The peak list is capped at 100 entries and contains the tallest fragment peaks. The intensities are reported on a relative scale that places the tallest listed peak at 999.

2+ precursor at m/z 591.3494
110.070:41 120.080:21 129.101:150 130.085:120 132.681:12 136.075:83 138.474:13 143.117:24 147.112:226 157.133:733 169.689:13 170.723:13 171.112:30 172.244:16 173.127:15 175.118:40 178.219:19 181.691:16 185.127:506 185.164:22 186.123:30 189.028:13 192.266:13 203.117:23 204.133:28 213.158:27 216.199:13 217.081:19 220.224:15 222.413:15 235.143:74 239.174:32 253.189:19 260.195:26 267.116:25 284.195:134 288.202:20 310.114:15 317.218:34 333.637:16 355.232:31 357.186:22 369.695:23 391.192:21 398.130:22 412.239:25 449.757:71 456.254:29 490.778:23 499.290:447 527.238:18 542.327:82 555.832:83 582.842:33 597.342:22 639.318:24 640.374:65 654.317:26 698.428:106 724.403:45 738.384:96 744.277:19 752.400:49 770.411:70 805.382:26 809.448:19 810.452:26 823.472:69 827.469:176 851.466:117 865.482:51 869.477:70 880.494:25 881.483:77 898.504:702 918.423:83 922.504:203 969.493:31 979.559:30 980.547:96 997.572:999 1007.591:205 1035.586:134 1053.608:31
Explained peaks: 147.112 [y1], 260.195 [y2], 317.218 [y3], 542.327 [y5], 698.428 [y6], 827.469 [y7], 898.504 [y8], 449.757 [y8^2+], 997.572 [y9], 499.290 [y9^2+], 555.832 [y10^2+], 185.127 [b2], 284.195 [b3], 355.232 [b4], 640.374 [b6], 865.482 [b8], 922.504 [b9], 1035.586 [b10], 129.101 [y1-18], 130.085 [y1-17], 880.494 [y8-18], 881.483 [y8-17], 979.559 [y9-18], 980.547 [y9-17], 490.778 [y9-17^2+], 157.133 [a2], 1007.591 [a10], 582.842 [p-17^2+], 143.117 [int. VA-28], 171.112 [int. VA], 185.164 [int. IV-28], 213.158 [int. IV], 357.186 [int. AER], 456.254 [int. VAER]
Peptide candidates: {"AIVAERPQGIK": "99%"}
Modifications: none
Elemental formula: C52H92N16O15
Calculated monoisotopic mass: 1180.6928 Da
Precursor error: -7.2 ppm
Cleavages seen: 9 of 10
Source protein: Candidate beta-D-/alpha-L-glycosidase Glycoside hydrolase family 43 (Fjoh_3109, A5FFA0)
Location: 454-464
Order taken from the database: P7-Q8

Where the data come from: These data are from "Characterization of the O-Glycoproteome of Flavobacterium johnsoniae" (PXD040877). The biological source of the sample is Flavobacterium johnsoniae UW101. The digestion used trypsin. Instrument: Orbitrap Fusion Lumos.